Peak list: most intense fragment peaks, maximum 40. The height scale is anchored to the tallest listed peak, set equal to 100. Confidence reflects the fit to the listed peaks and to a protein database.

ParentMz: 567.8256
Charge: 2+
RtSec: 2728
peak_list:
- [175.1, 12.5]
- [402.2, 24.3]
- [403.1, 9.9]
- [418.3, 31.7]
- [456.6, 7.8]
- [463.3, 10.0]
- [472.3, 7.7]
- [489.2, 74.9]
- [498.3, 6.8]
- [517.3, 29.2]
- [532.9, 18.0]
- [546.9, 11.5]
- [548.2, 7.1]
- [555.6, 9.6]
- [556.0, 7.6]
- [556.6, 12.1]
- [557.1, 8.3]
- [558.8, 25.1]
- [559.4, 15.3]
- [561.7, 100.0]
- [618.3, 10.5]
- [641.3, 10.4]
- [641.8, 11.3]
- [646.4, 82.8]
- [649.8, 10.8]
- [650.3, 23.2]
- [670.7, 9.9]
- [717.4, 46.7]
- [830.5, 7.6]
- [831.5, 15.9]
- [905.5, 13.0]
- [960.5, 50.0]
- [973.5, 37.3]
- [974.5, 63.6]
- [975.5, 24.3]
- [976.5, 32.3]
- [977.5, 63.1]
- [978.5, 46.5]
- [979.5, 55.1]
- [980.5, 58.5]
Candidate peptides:
  [TMTpro]-LVEANER (0.99)
Elemental formula: C42[13C]7H84N12[15N]2O16
Calculated monoisotopic mass: 1133.6365 Da
Precursor error: +0.1 ppm
Share of listed intensity explained: 35%
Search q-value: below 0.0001
Precursor neutral mass: 1133.637 Da
Annotation:
- y1, 175.1
- y4, 489.2
- y5, 618.3
- y6, 717.4
- b2, 517.3
- b3, 646.4
- b5, 831.5
- b6, 960.5
- y4-NH3, 472.3
- b1 or y3, 418.3
- precursor-H2O++, 558.8

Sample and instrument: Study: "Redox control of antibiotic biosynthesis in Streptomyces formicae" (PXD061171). Organism: Streptomyces formicae. Experimental condition: material: whole-cell biomass; medium: SFM agar; time: 5 days growth. Proteins were digested with trypsin. Run on Orbitrap Eclipse, fragmented with CID. Fragment tolerance: 0.5 m/z.